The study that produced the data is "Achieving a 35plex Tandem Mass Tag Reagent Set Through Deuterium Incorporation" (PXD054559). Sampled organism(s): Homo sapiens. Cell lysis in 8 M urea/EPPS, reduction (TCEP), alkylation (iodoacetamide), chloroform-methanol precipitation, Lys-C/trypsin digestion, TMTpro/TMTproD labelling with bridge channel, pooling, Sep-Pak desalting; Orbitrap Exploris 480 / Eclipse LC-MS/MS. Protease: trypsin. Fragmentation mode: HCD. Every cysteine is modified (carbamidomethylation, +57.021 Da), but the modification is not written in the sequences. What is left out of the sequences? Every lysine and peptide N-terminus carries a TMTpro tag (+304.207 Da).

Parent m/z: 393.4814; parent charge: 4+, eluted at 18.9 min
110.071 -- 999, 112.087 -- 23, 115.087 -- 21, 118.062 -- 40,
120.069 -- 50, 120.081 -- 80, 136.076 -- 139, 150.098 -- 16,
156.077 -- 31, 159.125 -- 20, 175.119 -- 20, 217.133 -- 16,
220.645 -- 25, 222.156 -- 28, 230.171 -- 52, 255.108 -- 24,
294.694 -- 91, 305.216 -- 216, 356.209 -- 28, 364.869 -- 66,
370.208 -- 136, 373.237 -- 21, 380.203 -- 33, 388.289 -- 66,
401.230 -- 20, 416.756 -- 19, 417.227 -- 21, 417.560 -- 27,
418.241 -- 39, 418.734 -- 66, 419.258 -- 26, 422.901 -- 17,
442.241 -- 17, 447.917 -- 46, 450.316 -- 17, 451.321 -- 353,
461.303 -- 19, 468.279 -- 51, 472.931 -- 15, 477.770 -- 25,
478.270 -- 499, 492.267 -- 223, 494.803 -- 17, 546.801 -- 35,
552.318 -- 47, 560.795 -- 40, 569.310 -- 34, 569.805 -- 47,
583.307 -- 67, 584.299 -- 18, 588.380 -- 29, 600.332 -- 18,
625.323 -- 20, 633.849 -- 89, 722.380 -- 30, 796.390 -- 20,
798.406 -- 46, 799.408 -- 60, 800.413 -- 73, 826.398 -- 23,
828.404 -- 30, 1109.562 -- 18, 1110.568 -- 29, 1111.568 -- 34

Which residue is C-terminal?
Lysine (K).

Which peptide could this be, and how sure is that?
YDRPFHK (secure, 99%)

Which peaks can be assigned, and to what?
110.071 [imm(H)]; 112.087 [imm(R-NH3)]; 120.081 [imm(F)]; 136.076 [imm(Y)]; 294.694 [y2 2+]; 305.216 [tag ion]; 370.208 [b3 2+]; 401.230 [RPF internal]; 416.756 [y4 2+]; 418.734 [b4 2+]; 451.321 [y1]; 468.279 [b1]; 492.267 [b5 2+]; 494.803 [y5 2+]; 552.318 [y6 2+]; 560.795 [b6 2+]; 583.307 [b2]; 588.380 [y2]; 722.380 [b3-NH3]

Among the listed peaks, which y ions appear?
y1, y2, y4, y5 and y6.

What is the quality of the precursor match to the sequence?
Calculation gives m/z 393.4801, hence an error of +3.3 ppm.